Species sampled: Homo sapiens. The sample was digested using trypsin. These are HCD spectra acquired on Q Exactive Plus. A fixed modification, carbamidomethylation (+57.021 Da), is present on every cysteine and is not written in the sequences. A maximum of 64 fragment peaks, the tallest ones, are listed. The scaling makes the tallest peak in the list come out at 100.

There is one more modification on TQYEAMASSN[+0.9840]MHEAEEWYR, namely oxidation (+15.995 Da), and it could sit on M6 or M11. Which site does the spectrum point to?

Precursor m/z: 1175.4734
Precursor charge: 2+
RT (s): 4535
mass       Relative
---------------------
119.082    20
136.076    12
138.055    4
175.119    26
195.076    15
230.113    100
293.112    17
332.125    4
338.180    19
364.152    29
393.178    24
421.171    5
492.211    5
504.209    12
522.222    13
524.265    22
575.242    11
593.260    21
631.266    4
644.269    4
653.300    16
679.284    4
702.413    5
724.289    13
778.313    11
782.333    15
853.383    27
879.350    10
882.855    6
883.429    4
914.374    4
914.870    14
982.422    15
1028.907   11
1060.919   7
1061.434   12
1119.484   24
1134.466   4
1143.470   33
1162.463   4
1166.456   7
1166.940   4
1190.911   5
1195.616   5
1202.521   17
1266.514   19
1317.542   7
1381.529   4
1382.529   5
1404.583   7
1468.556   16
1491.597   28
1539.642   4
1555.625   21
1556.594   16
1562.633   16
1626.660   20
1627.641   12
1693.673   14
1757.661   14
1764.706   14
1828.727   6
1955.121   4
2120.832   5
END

The assignment to M11 agrees with y9 at 1266.514, y12 at 1555.625 and y13 at 1626.660, while the assignment to M6 does not. Modified at M11: TQYEAMASSN[+0.9840]M[+15.9949]HEAEEWYR.

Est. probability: 99%
Peak assignments:
175.119 → y1
338.180 → y2
524.265 → y3
653.300 → y4
782.333 → y5
853.383 → y6
982.422 → y7
1119.484 → y8
1266.514 → y9
1381.529 → y10
1468.556 → y11
1555.625 → y12
778.313 → y12^2+
1626.660 → y13
1757.661 → y14
879.350 → y14^2+
1828.727 → y15
914.870 → y15^2+
2120.832 → y17
1060.919 → y17^2+
230.113 → b2
393.178 → b3
522.222 → b4
593.260 → b5
724.289 → b6
1202.521 → y9-CH4SO
1317.542 → y10-CH4SO
1404.583 → y11-CH4SO
504.209 → b4-H2O
575.242 → b5-H2O
1143.470 → p-CH4SO^2+
1166.456 → p-H2O^2+
1166.940 → p-NH3^2+
293.112 → internal-YE
332.125 → internal-EAM
364.152 → internal-YEA
421.171 → internal-QYE
492.211 → internal-QYEA
136.076 → Y immonium
1382.529 → y10 13C